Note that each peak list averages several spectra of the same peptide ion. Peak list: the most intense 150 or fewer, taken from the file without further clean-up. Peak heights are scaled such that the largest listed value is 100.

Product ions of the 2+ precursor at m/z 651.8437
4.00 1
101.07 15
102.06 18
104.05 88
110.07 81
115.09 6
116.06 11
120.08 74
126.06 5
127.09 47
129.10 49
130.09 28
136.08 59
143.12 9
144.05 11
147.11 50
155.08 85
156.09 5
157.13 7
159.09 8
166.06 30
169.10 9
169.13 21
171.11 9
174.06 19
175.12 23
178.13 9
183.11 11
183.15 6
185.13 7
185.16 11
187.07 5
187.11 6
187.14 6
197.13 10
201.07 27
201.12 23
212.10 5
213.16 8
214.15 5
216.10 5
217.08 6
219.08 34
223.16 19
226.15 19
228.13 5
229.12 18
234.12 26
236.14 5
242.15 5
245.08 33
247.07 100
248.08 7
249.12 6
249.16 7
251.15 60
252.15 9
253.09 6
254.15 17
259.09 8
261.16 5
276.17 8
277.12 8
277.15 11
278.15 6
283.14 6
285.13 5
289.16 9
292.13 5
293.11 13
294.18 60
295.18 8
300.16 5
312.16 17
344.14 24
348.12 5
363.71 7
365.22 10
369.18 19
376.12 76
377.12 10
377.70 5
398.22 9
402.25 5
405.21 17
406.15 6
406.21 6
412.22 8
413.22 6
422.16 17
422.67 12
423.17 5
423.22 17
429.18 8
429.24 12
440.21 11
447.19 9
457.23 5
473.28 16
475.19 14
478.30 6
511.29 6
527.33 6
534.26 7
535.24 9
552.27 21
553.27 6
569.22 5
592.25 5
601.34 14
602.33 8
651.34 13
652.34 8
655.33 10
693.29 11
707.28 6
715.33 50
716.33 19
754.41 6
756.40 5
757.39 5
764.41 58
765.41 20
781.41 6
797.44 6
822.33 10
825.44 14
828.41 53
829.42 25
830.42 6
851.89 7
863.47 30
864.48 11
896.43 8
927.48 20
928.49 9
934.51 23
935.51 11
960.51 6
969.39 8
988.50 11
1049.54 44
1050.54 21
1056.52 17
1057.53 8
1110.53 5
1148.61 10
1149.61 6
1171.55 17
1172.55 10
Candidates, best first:
  GPVDAVYQAINR 0.99
Modified residues: none | Formula: C57H91N17O18 | Explained intensity: 24% | Protein's organism: Escherichia coli | Stretches of unproven order: G1-P2
Identified fragments: 101.07 Imm-Q, 127.09 a2, 136.08 Imm-Y, 155.08 b2, 156.09 b2 13C, 175.12 y1, 226.15 a3, 236.14 b3-H2O, 254.15 b3, 289.16 y2, 312.16 internal PVD, 369.18 b4, 402.25 y3, 412.22 a5, 440.21 b5, 473.28 y4, 601.34 y5, 764.41 y6, 765.41 y6 13C, 863.47 y7, 864.48 y7 13C, 934.51 y8, 935.51 y8 13C, 1049.54 y9, 1050.54 y9 13C, 1148.61 y10, 1149.61 y10 13C

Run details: Source organism: Escherichia coli. Fragmentation type: HCD.